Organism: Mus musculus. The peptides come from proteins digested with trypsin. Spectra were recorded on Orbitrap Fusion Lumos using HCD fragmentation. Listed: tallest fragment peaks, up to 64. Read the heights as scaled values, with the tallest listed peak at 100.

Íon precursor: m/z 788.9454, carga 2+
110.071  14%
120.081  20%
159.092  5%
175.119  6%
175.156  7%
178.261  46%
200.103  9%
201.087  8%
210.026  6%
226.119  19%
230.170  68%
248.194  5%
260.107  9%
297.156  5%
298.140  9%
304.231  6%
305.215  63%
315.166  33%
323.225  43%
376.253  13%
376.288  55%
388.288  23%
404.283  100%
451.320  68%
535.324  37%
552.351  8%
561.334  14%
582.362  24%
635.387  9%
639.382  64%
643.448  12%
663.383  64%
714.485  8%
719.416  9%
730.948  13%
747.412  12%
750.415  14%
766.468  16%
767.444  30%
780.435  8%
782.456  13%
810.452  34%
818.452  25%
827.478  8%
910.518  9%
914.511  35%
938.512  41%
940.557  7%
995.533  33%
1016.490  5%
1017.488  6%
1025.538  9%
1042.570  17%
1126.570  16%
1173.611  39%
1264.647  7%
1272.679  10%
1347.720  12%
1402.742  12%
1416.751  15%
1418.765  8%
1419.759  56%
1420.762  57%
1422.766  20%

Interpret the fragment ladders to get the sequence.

Given a precursor m/z of 788.9454 and a charge of 2+, the neutral mass equals 1575.876 Da.

y ions read from the C-terminal end; the starting point is water plus a proton (19.018):
y1 451.320: +432.302 = K(+304.21)
y2 582.362: +131.042 = M
y3 639.382: +57.020 = G
y4 767.444: +128.062 = Q
y5 914.511: +147.067 = F
y6 1042.570: +128.059 = Q
y7 1173.611: +131.041 = M
Between the last y ion and the whole peptide (MH+): 403.27 = V with the terminal +304.21

b ions: N-terminus first, starting mass one proton (1.007):
b1 404.283: +403.276 = V with the terminal +304.21
b2 535.324: +131.041 = M
b3 663.383: +128.059 = Q
b4 810.452: +147.069 = F
b5 938.512: +128.060 = Q
b6 995.533: +57.021 = G
b7 1126.570: +131.037 = M
Step from the final b ion to the whole peptide (MH+ - H2O): 432.30 = K(+304.21)

It matches [+304.2071]-VMQFQGMK[+304.2071], which is 1575.876 Da by calculation.

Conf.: 99%
What each peak is:
451.320	y1
582.362	y2
639.382	y3
767.444	y4
914.511	y5
1042.570	y6
1173.611	y7
404.283	b1
535.324	b2
663.383	b3
810.452	b4
938.512	b5
995.533	b6
1126.570	b7
750.415	y4-NH3
1025.538	y6-NH3
376.288	a1
635.387	a3
782.456	a4
910.518	a5
780.435	precursor-NH3 2+
260.107	MQ internal
120.081	imm. F
305.215	tag ion